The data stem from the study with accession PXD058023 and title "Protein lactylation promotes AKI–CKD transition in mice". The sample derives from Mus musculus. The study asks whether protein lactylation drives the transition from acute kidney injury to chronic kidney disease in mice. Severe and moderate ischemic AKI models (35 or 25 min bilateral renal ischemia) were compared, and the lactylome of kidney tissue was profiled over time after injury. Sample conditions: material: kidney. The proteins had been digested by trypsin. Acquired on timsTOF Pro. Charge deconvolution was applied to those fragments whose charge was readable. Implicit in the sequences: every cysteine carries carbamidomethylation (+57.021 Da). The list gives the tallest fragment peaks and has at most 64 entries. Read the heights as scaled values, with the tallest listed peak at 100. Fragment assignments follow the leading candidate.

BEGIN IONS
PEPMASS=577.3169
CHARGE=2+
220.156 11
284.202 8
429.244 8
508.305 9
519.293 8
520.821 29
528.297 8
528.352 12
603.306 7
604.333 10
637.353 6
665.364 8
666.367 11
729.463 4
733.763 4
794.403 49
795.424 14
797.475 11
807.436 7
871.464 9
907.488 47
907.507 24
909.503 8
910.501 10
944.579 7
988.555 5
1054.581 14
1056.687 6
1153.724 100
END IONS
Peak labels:
y5	794.403
y6	907.488
int. LEFK(hib)	604.333
y4	665.364
ID: VFLEFK(hib)ER
Estimated probability: 0.40
Not ruled out: none